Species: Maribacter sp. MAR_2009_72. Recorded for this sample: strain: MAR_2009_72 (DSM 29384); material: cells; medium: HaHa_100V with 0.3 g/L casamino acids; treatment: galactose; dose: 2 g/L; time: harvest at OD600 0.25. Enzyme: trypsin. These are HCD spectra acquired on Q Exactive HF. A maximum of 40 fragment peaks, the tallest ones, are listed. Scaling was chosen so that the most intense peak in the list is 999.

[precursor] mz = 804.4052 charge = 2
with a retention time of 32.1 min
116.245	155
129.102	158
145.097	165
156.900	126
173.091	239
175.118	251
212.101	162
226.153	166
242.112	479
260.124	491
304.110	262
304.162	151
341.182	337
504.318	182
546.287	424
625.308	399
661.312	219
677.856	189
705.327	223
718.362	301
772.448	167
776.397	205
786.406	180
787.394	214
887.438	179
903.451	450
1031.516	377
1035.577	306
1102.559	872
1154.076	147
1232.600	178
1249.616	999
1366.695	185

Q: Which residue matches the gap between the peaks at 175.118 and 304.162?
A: That is a gap of 129.044, so it matches glutamate (E) (residue mass 129.043).

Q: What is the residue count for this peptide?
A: 14 amino acid residues.

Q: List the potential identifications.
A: TASVFAQNKDELER
Certainty: confident, 99%
Close rivals: n/a

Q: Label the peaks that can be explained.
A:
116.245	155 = unknown
129.102	158 = unknown
145.097	165 = a2
156.900	126 = unknown
173.091	239 = b2
175.118	251 = y1
212.101	162 = unknown
226.153	166 = unknown
242.112	479 = b3-H2O
260.124	491 = b3
304.110	262 = unknown
304.162	151 = y2
341.182	337 = b4-H2O
504.318	182 = unknown
546.287	424 = y4
625.308	399 = y10++
661.312	219 = y5
677.856	189 = unknown
705.327	223 = unknown
718.362	301 = y12++
772.448	167 = unknown
776.397	205 = unknown
786.406	180 = unknown
787.394	214 = unknown
887.438	179 = unknown
903.451	450 = y7
1031.516	377 = y8
1035.577	306 = unknown
1102.559	872 = y9
1154.076	147 = unknown
1232.600	178 = y10-NH3
1249.616	999 = y10
1366.695	185 = unknown

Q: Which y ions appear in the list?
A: y1, y2, y4, y5, y7, y8, y9, y10 and y12.

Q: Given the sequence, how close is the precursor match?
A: Calculated m/z: 804.4048; error: +0.5 ppm.